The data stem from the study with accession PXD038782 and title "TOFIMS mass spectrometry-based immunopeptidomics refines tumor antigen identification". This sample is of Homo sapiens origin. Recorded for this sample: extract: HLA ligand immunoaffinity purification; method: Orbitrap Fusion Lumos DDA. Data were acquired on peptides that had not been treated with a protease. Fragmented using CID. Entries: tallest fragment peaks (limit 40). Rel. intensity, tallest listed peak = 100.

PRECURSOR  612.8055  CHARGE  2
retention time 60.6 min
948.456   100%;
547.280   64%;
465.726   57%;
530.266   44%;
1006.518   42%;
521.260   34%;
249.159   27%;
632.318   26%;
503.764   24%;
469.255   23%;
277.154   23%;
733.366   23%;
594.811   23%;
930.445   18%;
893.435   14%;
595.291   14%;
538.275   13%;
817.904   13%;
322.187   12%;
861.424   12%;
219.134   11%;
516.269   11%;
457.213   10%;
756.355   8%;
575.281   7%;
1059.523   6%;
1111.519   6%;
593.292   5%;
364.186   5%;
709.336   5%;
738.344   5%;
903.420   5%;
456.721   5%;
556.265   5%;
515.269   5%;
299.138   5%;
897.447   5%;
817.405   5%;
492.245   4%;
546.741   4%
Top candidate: IYSQTYFRF [very high, 99%]
Mods: none
Calculated monoisotopic mass: 1223.5975 Da
Matched intensity: 63%
Bonds covered: 8 of 8
Source protein: Tumor necrosis factor ligand superfamily member 10 (TNFSF10, P50591)
Residues: 184-192
Protein's organism: Homo sapiens
Order taken from the database: none
Assignments: 322.187 = y2+, 469.255 = y3+, 632.318 = y4+, 733.366 = y5+, 861.424 = y6+, 948.456 = y7+, 1111.519 = y8+, 556.265 = y8++, 277.154 = b2+, 364.186 = b3+, 492.245 = b4+, 593.292 = b5+, 756.355 = b6+, 903.420 = b7+, 1059.523 = b8+, 530.266 = b8++, 930.445 = y7-H2O+, 465.726 = y7-H2O++, 575.281 = b5-H2O+, 738.344 = b6-H2O+, 521.260 = b8-H2O++, 249.159 = a2+